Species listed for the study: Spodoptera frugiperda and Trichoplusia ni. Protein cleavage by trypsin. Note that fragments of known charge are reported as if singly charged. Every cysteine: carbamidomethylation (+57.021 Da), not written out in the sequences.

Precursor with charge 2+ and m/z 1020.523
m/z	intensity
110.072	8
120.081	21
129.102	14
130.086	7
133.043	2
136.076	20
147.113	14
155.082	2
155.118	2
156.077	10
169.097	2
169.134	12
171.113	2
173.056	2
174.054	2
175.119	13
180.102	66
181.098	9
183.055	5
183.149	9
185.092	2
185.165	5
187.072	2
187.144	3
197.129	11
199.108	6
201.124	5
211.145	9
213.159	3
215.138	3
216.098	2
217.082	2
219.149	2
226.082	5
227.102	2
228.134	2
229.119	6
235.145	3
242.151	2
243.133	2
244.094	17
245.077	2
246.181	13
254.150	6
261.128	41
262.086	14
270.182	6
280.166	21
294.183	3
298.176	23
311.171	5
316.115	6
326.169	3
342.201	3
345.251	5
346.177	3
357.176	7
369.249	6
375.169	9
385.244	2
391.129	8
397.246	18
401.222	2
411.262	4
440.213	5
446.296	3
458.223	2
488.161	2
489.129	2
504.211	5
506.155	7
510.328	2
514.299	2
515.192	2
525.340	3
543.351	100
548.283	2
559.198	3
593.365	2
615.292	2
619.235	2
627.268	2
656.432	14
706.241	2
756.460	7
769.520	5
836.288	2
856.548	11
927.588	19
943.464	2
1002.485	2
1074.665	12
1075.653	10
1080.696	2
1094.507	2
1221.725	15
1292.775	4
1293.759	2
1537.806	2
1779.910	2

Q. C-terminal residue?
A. Lysine, K.

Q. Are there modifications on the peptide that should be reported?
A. Modified: yes (oxidation on M2).

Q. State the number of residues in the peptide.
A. Residues: 18.

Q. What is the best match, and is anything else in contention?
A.
  IM(+15.99)NEDEAFFASLLPTVVK (confidence 0.99)

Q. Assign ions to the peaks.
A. {"120.081": "immonium F", "129.102": "y1-18", "130.086": "y1-17", "147.113": "y1", "197.129": "b2-64", "246.181": "y2", "261.128": "b2", "280.166": "int. PTV-18", "298.176": "int. PTV", "311.171": "b3-64", "316.115": "int. DEA", "345.251": "y3", "375.169": "b3", "385.244": "int. ASLL", "391.129": "int. M(+15.99)NE", "397.246": "int. PTVV", "411.262": "int. SLLP", "440.213": "b4-64", "446.296": "y4", "488.161": "int. NEDE", "504.211": "b4", "506.155": "int. M(+15.99)NED", "525.340": "y5-18", "543.351": "y5", "619.235": "b5", "656.432": "y6", "769.520": "y7", "856.548": "y8", "927.588": "y9", "1074.665": "y10", "1221.725": "y11", "1292.775": "y12", "1779.910": "y16"}

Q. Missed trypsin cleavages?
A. Missed sites: 0.